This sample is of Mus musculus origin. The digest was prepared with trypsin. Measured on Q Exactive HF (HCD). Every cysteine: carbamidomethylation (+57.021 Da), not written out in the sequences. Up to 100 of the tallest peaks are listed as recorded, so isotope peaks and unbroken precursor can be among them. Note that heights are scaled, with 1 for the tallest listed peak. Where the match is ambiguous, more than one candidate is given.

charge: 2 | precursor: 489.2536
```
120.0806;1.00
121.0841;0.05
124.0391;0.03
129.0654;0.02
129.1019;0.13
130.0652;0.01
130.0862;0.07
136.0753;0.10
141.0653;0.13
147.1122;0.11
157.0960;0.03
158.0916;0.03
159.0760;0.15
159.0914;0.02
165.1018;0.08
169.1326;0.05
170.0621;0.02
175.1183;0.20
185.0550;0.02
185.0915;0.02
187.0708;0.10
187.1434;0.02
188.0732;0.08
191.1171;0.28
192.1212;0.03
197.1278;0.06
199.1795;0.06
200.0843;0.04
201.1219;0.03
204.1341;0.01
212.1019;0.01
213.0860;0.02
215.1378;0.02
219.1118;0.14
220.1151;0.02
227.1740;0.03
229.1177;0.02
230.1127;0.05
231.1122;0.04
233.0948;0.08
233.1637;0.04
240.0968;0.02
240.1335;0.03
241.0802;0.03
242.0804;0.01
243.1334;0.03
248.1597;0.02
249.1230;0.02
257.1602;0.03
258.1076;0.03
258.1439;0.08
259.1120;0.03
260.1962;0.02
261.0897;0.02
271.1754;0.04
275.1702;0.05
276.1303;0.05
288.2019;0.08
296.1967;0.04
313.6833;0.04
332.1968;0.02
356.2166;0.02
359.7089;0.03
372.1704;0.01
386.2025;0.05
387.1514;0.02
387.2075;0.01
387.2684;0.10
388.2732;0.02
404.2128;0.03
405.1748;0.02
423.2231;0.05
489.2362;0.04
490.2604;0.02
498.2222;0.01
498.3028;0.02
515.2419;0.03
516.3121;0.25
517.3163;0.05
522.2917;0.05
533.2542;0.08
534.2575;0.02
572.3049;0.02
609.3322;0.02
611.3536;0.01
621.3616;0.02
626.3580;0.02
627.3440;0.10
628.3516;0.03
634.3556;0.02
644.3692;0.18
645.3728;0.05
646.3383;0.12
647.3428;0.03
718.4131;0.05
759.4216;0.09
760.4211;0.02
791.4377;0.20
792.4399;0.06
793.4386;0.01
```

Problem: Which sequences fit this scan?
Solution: GEFQEVLR [99%]

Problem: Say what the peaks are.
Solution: 120.0806 -> imm. F, 121.0841 -> imm. F 13C, 158.0916 -> y(1)-NH3+, 159.0760 -> a(2)+, 175.1183 -> y(1)+, 187.0708 -> b(2)+, 201.1219 -> EV-CO internal, 229.1177 -> EV internal, 230.1127 -> QE-CO internal, 240.0968 -> QE-H2O internal, 258.1076 -> QE internal, 271.1754 -> y(2)-NH3+, 288.2019 -> y(2)+, 313.6833 -> y(5)-H2O++, 387.2684 -> y(3)+, 388.2732 -> y(3)+ 13C, 405.1748 -> EFQ internal, 498.3028 -> y(4)-H2O+, 516.3121 -> y(4)+, 517.3163 -> y(4)+ 13C, 626.3580 -> y(5)-H2O+, 627.3440 -> y(5)-NH3+, 628.3516 -> y(5)-NH3+ 13C, 644.3692 -> y(5)+, 645.3728 -> y(5)+ 13C, 791.4377 -> y(6)+, 792.4399 -> y(6)+ 13C, 793.4386 -> y(6)+ 13C2

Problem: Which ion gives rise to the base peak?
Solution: m/z 120.0806 corresponds to imm. F, i.e. the immonium ion of phenylalanine.

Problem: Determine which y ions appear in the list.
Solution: y1, y2, y3, y4, y5 and y6.